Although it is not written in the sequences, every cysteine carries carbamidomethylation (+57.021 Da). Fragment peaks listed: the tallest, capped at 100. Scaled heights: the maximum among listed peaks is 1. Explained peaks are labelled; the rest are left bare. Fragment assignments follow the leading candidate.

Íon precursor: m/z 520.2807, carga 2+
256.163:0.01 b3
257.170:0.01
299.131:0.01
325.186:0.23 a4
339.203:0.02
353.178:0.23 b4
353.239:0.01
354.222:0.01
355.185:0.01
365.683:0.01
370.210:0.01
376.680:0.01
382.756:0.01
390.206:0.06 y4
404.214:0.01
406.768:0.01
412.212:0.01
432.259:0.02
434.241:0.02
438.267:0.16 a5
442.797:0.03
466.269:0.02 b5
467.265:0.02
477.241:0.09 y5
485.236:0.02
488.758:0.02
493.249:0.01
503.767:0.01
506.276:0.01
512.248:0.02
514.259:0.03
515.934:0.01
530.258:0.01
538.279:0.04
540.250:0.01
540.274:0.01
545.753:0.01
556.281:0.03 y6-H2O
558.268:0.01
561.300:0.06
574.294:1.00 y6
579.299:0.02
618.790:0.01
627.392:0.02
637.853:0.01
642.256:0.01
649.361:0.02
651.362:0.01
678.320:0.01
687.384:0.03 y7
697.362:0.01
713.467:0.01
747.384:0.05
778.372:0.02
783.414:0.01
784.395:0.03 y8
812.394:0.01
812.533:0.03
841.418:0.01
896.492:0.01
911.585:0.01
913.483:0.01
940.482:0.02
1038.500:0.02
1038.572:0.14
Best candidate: GVVN(-17.03)LPSGTGR
Estimated probability: 65%
Observed mass: 1038.547 Da

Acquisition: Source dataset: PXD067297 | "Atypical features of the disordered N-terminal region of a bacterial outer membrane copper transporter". In terms of species, the sample is from Caulobacter vibrioides NA1000. Sample details: strain: NA1000; medium: PYE. Protease for the digest: trypsin. Which instrument? timsTOF Pro.